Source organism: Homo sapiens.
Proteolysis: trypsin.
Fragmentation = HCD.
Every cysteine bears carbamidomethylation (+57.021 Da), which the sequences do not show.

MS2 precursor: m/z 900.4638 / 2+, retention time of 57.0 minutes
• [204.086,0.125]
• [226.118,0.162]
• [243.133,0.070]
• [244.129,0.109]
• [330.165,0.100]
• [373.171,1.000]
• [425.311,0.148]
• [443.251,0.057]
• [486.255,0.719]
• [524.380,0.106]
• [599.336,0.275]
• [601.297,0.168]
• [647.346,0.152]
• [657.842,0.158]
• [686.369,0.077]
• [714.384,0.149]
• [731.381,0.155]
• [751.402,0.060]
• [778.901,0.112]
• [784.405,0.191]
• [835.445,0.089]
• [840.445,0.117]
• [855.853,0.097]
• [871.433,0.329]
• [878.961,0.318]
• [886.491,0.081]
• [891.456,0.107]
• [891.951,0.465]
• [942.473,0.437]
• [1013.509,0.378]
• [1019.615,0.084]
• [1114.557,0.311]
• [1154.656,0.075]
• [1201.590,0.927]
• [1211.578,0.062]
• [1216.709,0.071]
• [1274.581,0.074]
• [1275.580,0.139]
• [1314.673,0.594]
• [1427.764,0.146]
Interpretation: [Carbamyl]-SLEIISTAASHSNSAIR
ID confidence: very high
Mods: carbamylation on the N-terminus
Chemical formula: C74H126N24O28
Monoisotopic mass: 1798.9173 Da
Precursor error: -2.4 ppm
Matched intensity: 81%
Bonds covered: 11 of 16
Protein match: FYVE, RhoGEF and PH domain-containing protein 4 (FGD4, Q96M96)
Position in protein: 379-395
Protein's organism: Homo sapiens
Precursor neutral mass: 1798.913 Da
Order taken from the database: S12-R17
Labelled peaks:
| m/z | ion |
|---|---|
| 647.346 | y6 |
| 784.405 | y7 |
| 871.433 | y8 |
| 942.473 | y9 |
| 1013.509 | y10 |
| 1114.557 | y11 |
| 1201.590 | y12 |
| 601.297 | y12^2+ |
| 1314.673 | y13 |
| 657.842 | y13^2+ |
| 1427.764 | y14 |
| 714.384 | y14^2+ |
| 778.901 | y15^2+ |
| 835.445 | y16^2+ |
| 244.129 | b2 |
| 373.171 | b3 |
| 486.255 | b4 |
| 599.336 | b5 |
| 686.369 | b6 |
| 226.118 | b2-18 |
| 840.445 | b8-18 |
| 891.456 | parent-18^2+ |
| 891.951 | parent-17^2+ |
| 243.133 | LE internal |
| 443.251 | EIIS internal |